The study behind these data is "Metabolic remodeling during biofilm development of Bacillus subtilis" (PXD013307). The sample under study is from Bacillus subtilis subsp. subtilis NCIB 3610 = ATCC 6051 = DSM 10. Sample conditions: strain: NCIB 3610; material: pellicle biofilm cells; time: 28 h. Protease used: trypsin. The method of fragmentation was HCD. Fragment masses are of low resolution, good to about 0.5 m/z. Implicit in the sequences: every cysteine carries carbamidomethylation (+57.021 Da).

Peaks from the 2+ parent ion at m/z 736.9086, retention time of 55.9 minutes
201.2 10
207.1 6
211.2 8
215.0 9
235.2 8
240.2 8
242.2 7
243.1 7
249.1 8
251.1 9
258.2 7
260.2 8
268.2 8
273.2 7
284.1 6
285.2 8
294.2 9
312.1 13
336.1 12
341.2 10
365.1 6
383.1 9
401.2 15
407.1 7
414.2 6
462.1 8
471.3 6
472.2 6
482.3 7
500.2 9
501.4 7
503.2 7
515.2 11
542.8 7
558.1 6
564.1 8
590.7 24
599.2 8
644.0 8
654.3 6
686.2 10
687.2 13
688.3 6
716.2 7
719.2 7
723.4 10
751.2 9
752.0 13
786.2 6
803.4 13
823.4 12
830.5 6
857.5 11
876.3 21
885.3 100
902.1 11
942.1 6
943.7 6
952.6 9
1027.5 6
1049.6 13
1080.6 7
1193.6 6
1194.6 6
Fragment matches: 260.2 -> y2 +LK, 503.2 -> y4 +EN, 1027.5 -> y10, 242.2 -> y2-H2O, 500.2 -> b5-NH3, 952.6 -> b10-H2O, 687.2 -> b7 or y6, 857.5 -> y8 or b9
Best candidate: GMEKAVAVAIENLK
Confidence: 0.90
Modifications: none; Elemental formula: C64H113N17O20S; Precursor error: -2.9 ppm; Share of listed intensity explained: 11%; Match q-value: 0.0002; Protein match: 60 kDa chaperonin (cpn60, A9LHR5); Order taken from the database: G1-K4, A5-I10, E11-N12, L13-K14